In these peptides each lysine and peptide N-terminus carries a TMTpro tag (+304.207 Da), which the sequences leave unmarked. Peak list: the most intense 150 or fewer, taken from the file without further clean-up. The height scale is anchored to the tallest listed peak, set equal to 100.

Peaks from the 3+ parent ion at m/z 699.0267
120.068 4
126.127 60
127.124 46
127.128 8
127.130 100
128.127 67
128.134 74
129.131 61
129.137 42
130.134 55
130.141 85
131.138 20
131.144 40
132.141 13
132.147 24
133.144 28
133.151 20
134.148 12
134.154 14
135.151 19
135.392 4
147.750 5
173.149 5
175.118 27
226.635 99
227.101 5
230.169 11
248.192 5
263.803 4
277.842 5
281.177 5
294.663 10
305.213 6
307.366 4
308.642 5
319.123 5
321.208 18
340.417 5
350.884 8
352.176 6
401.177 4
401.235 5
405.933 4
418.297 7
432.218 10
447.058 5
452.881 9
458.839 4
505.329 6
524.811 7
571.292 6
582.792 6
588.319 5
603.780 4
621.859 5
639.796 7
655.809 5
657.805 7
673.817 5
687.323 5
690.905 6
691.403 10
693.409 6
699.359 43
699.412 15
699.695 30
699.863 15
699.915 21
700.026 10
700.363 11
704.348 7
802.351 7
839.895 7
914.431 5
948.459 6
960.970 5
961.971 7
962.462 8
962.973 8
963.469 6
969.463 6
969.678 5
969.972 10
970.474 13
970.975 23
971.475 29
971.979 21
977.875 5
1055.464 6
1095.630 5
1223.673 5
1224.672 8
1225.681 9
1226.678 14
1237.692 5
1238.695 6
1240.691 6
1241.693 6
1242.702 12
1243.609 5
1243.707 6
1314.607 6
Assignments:
175.118,y1 +R
432.218,y3 +QE
588.319,y4 +R
294.663,y4(2+)
352.176,y5(2+) +D
418.297,b1 +L
505.329,b2 +S
693.409,b4 +TS
960.970,b15(2+)
571.292,y4-17
401.177,y6-17(2+)
914.431,y7-17
1314.607,y11-17
657.805,y11-17(2+)
305.213,whole tag
126.127,reporter
127.124,reporter
127.128,reporter
127.130,reporter
128.127,reporter
128.134,reporter
129.131,reporter
129.137,reporter
130.134,reporter
130.141,reporter
131.138,reporter
131.144,reporter
132.141,reporter
132.147,reporter
133.144,reporter
133.151,reporter
134.148,reporter
134.154,reporter
135.151,reporter
Best match: LSTSANTGQIDDRQER [0.90]
Molecular formula: C78[13C]7H144N26[15N]2O33
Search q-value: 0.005
From protein: Solute carrier family 41 member 3 (Slc41a3, Q921R8)
Protein positions: 124-139
Protein's organism: Mus musculus
Neutral mass: 2094.058 Da

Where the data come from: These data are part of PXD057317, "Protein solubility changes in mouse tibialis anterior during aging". The analysed material came from Mus musculus. The proteins underwent trypsin digestion. MS/MS on Orbitrap Exploris 480, fragmentation by HCD.